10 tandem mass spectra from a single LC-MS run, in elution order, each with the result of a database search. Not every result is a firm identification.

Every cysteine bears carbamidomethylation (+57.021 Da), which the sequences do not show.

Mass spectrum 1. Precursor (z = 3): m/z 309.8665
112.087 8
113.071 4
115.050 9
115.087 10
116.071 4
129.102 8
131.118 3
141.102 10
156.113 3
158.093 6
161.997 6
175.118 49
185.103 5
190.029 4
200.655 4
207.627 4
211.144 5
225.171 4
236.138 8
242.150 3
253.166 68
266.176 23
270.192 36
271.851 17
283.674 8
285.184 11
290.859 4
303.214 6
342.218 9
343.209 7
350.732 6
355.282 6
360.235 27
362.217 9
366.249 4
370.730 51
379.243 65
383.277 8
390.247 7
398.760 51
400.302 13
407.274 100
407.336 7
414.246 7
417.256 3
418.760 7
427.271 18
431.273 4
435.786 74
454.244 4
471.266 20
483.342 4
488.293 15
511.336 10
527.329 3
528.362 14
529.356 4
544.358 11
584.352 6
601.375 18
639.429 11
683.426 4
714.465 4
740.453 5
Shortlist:
1) RLLQNKR - 0.55
2) LRLRVDR - 0.05
The fragments do not clearly separate these candidates.
Observed mass: 926.578 Da
Annotated peaks under the best match: 112.087 (immonium R-NH3), 158.093 (y1-NH3), 175.118 (y1), 253.166 (b2-NH3), 270.192 (b2), 303.214 (y2), 355.282 (a3), 366.249 (b3-NH3), 383.277 (b3), 417.256 (y3), 483.342 (a4), 511.336 (b4)

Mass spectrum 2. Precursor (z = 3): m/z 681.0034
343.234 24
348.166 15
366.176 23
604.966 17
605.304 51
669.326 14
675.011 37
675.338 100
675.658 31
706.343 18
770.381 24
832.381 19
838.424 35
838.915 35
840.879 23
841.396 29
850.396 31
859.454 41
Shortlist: no reliable match
Observed mass: 2039.988 Da

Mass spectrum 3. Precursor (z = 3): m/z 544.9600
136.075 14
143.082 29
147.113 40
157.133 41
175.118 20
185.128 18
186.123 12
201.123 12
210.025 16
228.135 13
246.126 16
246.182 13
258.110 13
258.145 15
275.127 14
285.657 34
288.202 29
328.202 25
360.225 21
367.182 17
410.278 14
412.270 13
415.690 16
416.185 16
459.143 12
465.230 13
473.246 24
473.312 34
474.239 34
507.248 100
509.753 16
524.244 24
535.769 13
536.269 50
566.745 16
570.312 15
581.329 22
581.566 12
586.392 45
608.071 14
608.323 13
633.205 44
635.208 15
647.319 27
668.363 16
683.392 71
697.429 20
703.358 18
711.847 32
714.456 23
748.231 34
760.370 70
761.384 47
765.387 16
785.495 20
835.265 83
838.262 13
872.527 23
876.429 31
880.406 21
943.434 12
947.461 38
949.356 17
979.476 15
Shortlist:
1) NDVSGSM(+15.99)VLQLPKTK - 0.50
Observed mass: 1631.858 Da
Annotated peaks: 147.113 (y1), 416.185 (b4), 473.312 (y4), 586.392 (y5), 697.429 (y6-NH3), 714.456 (y6)

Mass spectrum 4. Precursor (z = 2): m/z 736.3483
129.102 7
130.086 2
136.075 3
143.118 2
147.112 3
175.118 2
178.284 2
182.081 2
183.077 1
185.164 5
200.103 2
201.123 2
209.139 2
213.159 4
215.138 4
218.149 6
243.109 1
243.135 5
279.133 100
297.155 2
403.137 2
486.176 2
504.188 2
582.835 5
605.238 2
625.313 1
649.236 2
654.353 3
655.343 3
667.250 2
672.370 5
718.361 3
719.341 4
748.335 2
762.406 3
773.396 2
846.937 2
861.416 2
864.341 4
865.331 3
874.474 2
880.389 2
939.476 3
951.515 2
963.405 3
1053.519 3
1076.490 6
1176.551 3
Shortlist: no peptide assigned
Observed mass: 1470.682 Da

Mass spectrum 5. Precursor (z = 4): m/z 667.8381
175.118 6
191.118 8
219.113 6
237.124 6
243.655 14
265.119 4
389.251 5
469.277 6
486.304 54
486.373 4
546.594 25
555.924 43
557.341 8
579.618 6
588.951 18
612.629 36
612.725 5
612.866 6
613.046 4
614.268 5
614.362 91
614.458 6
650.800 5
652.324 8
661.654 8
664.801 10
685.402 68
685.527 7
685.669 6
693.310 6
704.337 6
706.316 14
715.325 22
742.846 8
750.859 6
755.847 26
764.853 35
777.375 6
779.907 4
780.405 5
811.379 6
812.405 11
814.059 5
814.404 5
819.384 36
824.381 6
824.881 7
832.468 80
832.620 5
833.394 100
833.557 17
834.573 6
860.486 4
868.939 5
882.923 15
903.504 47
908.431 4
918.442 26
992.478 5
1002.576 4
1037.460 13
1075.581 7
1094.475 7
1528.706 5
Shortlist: not identified
Observed mass: 2667.323 Da

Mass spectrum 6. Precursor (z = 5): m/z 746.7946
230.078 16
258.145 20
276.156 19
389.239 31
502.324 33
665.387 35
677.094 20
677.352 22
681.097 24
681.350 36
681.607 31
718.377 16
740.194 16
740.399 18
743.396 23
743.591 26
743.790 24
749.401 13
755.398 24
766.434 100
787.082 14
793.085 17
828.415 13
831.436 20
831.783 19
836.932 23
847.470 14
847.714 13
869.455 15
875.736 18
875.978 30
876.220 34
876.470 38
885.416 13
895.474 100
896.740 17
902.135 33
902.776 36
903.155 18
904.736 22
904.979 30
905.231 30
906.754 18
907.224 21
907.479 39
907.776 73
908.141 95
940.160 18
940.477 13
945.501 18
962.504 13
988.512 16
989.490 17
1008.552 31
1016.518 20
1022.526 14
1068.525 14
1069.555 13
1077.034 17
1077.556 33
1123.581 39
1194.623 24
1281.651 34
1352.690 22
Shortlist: unassigned
Observed mass: 3728.937 Da

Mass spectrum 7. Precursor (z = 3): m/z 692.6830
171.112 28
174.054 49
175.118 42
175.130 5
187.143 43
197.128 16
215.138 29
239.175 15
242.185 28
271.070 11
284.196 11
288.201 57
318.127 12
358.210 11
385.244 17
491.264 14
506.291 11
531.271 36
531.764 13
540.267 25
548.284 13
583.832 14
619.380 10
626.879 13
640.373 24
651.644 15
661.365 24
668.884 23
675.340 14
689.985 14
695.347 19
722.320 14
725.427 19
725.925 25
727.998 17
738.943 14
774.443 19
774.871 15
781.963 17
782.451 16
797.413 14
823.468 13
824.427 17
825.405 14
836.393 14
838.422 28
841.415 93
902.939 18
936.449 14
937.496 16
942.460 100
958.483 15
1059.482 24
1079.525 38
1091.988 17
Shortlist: no reliable match
Observed mass: 2075.027 Da

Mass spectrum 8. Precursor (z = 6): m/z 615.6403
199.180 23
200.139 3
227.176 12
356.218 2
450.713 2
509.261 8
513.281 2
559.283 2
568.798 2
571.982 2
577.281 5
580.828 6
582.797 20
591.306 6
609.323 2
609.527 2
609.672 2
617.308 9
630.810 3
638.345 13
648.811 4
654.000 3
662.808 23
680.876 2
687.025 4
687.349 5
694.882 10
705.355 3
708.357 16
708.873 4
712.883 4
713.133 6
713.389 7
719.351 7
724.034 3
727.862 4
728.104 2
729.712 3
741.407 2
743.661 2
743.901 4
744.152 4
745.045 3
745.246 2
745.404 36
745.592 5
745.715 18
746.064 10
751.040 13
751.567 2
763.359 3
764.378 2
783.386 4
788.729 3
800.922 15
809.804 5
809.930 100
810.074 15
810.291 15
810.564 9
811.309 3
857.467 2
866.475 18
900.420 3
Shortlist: no reliable match
Observed mass: 3687.798 Da

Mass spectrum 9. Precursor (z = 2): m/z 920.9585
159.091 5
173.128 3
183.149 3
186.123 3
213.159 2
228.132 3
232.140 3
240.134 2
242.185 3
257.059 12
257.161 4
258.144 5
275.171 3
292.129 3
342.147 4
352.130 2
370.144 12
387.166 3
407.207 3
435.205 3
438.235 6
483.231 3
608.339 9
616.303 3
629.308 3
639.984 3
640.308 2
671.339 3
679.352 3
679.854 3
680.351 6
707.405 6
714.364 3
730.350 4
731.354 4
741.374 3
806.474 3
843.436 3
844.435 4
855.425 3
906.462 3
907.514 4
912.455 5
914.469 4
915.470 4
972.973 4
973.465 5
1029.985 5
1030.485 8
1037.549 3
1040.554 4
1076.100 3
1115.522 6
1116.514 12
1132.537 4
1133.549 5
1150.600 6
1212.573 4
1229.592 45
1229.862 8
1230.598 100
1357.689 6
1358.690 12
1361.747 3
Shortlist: none found
Observed mass: 1839.902 Da

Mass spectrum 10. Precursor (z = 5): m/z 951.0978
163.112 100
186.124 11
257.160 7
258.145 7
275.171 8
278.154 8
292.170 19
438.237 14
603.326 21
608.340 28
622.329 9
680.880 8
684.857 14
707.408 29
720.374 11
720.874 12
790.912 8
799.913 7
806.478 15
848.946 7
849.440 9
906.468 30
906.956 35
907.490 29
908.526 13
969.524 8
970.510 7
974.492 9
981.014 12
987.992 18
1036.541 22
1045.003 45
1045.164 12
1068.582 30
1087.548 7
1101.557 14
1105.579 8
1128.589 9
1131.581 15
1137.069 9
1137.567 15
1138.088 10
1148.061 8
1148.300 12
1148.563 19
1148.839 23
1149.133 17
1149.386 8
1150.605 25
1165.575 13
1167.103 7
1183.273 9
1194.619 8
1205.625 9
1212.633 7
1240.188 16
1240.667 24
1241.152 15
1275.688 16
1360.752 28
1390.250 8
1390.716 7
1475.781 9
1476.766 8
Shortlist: unassigned
Observed mass: 4750.453 Da

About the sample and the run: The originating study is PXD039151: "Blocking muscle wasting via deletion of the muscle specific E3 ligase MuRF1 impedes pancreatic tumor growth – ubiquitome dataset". The sample comes from Mus musculus. Sample details: material: tibialis anterior muscle (pooled); extract: diGly (K-ε-GG) ubiquitin remnant peptide enrichment. The proteins underwent trypsin digestion. The instrument in this experiment was Orbitrap Fusion Lumos; ions were fragmented by HCD.